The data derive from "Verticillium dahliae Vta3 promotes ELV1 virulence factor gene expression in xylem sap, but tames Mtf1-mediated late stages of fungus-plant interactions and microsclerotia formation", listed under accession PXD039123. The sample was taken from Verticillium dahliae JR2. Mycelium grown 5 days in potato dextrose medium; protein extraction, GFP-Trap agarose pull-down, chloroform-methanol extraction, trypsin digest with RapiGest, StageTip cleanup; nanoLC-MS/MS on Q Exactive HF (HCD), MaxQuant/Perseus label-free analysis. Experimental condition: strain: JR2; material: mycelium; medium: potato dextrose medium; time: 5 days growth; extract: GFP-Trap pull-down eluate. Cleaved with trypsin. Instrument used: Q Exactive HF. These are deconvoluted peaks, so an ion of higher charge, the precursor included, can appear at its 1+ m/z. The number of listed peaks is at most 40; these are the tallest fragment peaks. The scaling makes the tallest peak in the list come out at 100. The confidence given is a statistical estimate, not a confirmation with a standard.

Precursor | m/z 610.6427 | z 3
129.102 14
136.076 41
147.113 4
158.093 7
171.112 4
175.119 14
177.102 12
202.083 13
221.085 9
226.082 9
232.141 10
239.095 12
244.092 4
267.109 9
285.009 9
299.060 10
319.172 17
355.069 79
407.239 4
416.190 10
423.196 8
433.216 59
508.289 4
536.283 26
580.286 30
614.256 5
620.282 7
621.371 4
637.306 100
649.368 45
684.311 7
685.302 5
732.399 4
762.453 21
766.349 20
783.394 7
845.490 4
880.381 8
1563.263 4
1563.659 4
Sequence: IGVHELLTSNEGFNSGR
Conf.: 0.99
Elemental formula: C78H124N24O27 | Calculated monoisotopic mass: 1828.9068 Da | Precursor error: -0.3 ppm | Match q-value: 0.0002
Peak labels: y1-NH3 at 158.093, b2 at 171.112, y1 at 175.119, internal-SN at 202.083, internal-NE-H2O at 226.082, y2 at 232.141, internal-NE at 244.092, internal-HE at 267.109, y3 at 319.172, b4 at 407.239, y4-NH3 at 416.190, y4 at 433.216, a5 at 508.289, b5 at 536.283, y5 at 580.286, y6-NH3 at 620.282, a6 at 621.371, y6 at 637.306, b6 at 649.368, b7 at 762.453, y7 at 766.349, b8-H2O at 845.490